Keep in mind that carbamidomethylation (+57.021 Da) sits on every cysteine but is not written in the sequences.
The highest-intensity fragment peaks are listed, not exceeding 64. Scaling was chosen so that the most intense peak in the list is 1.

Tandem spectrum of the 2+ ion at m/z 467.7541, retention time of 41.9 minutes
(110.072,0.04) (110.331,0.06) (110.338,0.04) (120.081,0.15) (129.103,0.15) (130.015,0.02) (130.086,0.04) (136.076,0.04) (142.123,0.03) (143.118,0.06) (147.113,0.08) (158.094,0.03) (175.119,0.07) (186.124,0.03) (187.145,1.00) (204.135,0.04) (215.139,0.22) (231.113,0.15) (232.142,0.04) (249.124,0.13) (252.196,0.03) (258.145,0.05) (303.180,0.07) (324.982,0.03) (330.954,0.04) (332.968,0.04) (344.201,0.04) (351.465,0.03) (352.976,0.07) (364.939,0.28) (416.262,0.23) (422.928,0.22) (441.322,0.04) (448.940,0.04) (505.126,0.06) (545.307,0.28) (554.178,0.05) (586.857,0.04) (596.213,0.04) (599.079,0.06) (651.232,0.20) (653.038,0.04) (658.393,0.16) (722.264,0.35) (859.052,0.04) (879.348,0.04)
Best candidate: EFIQ(deam)LAGR
Reliability: 99%
Modified residues: deamidation on Q4
Calculated monoisotopic mass: 933.4920 Da
Explained intensity: 23%
Backbone bonds with an ion: 6 of 7
Taxon: Homo sapiens
Neutral mass: 933.494 Da
Order not shown by the fragments: E1-F2
Marked peaks: {"imm(F)": 120.081, "y1-NH3+": 158.094, "y1+": 175.119, "y2+": 232.142, "a2+": 249.124, "y3+": 303.180, "y4+": 416.262, "y5+": 545.307, "y6+": 658.393}

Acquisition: Organism: Homo sapiens. Peptides were generated by digestion with trypsin. Spectra were acquired by HCD fragmentation.